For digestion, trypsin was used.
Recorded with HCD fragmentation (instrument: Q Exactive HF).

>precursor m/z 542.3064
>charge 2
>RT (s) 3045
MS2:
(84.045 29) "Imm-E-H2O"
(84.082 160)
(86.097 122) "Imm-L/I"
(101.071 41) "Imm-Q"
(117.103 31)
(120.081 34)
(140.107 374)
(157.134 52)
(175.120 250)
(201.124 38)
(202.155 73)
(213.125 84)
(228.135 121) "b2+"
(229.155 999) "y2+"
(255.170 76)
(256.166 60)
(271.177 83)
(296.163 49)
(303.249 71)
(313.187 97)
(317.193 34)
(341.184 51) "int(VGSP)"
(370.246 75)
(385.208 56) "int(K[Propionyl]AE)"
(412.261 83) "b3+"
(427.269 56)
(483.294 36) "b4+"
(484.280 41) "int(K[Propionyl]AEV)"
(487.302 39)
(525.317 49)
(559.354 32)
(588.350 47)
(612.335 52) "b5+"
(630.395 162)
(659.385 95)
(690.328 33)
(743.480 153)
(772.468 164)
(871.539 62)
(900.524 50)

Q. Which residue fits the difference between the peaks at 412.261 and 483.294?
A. Between the peaks lies a gap of 71.033, matching alanine (A), for which the residue mass is 71.037.

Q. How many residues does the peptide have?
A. Residues: 10.

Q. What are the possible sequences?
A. VQK[Propionyl]AEVGSPL [0.90]

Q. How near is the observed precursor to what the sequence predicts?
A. Taking 542.3059 as the calculated m/z, the error equals +1.0 ppm.